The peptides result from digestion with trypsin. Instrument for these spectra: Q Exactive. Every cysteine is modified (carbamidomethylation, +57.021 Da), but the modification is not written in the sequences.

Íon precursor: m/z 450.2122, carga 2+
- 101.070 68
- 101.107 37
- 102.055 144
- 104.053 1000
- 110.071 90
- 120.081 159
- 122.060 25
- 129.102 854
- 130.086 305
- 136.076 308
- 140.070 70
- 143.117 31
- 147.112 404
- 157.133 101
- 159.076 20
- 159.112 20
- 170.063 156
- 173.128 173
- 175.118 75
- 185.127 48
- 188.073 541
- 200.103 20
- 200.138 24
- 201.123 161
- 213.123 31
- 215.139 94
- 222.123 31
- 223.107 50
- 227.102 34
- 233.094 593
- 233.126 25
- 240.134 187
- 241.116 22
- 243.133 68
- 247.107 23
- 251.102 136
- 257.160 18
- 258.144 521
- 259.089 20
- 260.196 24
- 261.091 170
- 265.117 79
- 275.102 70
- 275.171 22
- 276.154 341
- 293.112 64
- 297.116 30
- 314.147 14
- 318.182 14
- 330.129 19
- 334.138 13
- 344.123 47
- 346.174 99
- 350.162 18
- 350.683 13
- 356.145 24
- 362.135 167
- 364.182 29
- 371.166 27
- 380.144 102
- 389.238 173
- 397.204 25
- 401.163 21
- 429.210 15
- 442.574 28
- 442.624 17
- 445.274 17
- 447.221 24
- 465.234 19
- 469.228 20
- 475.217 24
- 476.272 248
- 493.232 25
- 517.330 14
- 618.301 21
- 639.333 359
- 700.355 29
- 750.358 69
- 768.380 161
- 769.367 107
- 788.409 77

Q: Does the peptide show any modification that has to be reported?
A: No modification to report.

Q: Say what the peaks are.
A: immonium M 104.053 | y1-H2O 129.102 | a2 233.094 | y2-H2O 258.144 | y1 147.112 | y5 639.333 | y2 276.154 | immonium Y 136.076 | y1-NH3 130.086 | y4 476.272 | internal SI-CO 173.128 | y3 389.238 | b2 261.091 | internal EYS-H2O 362.135 | internal SI 201.123 | y6 768.380 | immonium E 102.055 | internal YS 251.102 | internal EYS 380.144 | internal IE-CO 215.139 | internal EY-CO 265.117 | internal EY-H2O 275.102 | y6-H2O 750.358 | internal IE 243.133 | internal EY 293.112 | internal YS-CO 223.107 | immonium K 101.107 | internal EYSI 493.232

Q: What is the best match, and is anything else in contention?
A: MEYSIEK
Conf.: near certain, 99%
Other candidates: none